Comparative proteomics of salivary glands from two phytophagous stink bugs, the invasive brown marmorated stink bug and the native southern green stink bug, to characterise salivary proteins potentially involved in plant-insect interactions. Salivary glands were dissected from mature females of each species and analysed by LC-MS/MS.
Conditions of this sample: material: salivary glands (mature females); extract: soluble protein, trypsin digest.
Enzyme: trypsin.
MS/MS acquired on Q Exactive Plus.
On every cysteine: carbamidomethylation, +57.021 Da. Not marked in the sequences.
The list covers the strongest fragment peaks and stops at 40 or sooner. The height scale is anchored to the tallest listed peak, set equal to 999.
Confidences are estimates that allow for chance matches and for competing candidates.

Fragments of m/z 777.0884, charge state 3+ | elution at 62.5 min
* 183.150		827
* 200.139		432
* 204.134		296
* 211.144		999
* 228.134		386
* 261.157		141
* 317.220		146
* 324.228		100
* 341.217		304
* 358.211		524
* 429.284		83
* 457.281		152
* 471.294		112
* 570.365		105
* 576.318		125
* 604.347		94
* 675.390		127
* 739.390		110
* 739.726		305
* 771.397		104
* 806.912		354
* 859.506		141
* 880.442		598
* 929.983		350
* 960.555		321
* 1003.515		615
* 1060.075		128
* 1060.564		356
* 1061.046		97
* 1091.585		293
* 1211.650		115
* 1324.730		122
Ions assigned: y2 at 204.134, y3 at 317.220, y6 at 576.318, y7 at 675.390, y9 at 859.506, y10 at 960.555, y11 at 1091.585, y16++ at 806.912, y17++ at 880.442, y18++ at 929.983, y19++ at 1003.515, y21+++ at 739.390, b2 at 211.144, b3 at 324.228, b4 at 471.294, b5 at 570.365, b14++ at 771.397, a2 at 183.150, IF internal at 261.157, AIVG internal at 341.217, PIF internal at 358.211, PIFV internal at 457.281, PIFVF internal at 604.347
Interpretation: IPIFVFGPETHMTAIVGMALGK, 99%
Modifications: none
Error: +2.6 ppm
Precursor neutral mass: 2328.243 Da